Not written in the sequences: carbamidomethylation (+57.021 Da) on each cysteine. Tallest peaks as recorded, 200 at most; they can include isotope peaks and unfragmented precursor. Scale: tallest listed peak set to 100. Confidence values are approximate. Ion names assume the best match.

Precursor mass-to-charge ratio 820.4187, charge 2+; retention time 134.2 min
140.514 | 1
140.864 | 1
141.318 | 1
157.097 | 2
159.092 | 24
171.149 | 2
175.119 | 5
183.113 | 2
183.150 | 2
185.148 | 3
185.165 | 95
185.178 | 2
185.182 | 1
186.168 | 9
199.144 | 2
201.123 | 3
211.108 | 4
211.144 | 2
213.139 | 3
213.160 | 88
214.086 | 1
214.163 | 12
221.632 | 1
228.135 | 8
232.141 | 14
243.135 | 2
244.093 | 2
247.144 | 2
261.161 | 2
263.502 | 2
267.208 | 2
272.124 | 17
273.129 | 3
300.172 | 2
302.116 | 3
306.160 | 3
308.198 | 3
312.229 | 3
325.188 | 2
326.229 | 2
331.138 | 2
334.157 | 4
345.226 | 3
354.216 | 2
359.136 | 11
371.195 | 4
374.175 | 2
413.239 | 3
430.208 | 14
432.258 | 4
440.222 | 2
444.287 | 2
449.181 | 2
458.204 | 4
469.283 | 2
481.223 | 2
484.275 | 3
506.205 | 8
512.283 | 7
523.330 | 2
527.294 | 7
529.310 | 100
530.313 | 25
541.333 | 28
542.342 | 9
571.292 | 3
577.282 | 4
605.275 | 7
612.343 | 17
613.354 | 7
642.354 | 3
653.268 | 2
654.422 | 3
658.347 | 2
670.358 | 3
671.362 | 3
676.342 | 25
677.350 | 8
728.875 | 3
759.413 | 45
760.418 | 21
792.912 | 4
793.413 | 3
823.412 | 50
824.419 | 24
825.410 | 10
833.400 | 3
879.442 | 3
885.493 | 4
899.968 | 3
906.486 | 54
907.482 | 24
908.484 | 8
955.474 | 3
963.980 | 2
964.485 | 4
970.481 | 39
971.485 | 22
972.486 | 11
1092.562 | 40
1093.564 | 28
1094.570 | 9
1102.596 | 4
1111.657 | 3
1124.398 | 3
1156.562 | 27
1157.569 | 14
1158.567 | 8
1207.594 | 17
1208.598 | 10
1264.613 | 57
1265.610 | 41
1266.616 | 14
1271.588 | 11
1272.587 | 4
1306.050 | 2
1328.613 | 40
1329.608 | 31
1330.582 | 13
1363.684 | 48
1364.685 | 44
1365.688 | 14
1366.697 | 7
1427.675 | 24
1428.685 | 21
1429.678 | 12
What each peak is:
157.10  int(VG)
159.09  immonium W
171.15  int(VV-CO)
175.12  y1
183.11  int(SL-H2O)
185.17  a2
186.17  a2 isotope
199.14  int(VV)
201.12  int(SL)
213.16  b2
214.16  b2 isotope
232.14  y2
272.12  int(VGD)
273.13  int(VGD) isotope
302.12  int(DW)
306.16  int(WF-CO)
312.23  b3
334.16  int(WF)
345.23  y3
359.14  int(GDW)
371.20  int(VVGD)
432.26  y4
449.18  int(DWF)
458.20  int(VGDW)
481.22  int(WFF)
484.28  b5
506.21  int(GDWF)
512.28  y5-NH3
529.31  y5
530.31  y5 isotope
612.34  y6-CH4SO
670.36  b6
671.36  b6 isotope
676.34  y6
677.35  y6 isotope
759.41  y7-CH4SO
760.42  y7-CH4SO isotope
823.41  y7
824.42  y7 isotope
906.49  y8-CH4SO
907.48  y8-CH4SO isotope
908.48  y8-CH4SO 2nd isotope
964.49  b8
970.48  y8
971.49  y8 isotope
972.49  y8 2nd isotope
1092.56  y9-CH4SO
1093.56  y9-CH4SO isotope
1094.57  y9-CH4SO 2nd isotope
1156.56  y9
1157.57  y9 isotope
1158.57  y9 2nd isotope
1207.59  y10-CH4SO
1208.60  y10-CH4SO isotope
1264.61  y11-CH4SO
1265.61  y11-CH4SO isotope
1266.62  y11-CH4SO 2nd isotope
1271.59  y10
1272.59  y10 isotope
1328.61  y11
1329.61  y11 isotope
1363.68  y12-CH4SO
1364.69  y12-CH4SO isotope
1365.69  y12-CH4SO 2nd isotope
1366.70  y12-CH4SO 3rd isotope
1427.68  y12
1428.69  y12 isotope
1429.68  y12 2nd isotope
Rank 1: IVVGDWFFM[Oxidation]PSLGR - very strong
Chemical formula: C78H114N18O19S | Calculated mass: 1638.8228 Da | Precursor mass error: +0.0 ppm | Cleavages seen: 12 of 13 | Protein match: Alginate export domain-containing protein (B9G79_02685, A0A1Z3N565) | Position in protein: 170-183 | Organism: Bdellovibrio bacteriovorus | Observed mass: 1638.823 Da

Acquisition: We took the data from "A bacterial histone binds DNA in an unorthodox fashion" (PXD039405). Sample details: organism: Bdellovibrio bacteriovorus; material: cells; extract: whole cell extract; method: Q Exactive, HCD, 120 min gradient. Protein digestion was performed with trypsin. Spectra were acquired by HCD fragmentation.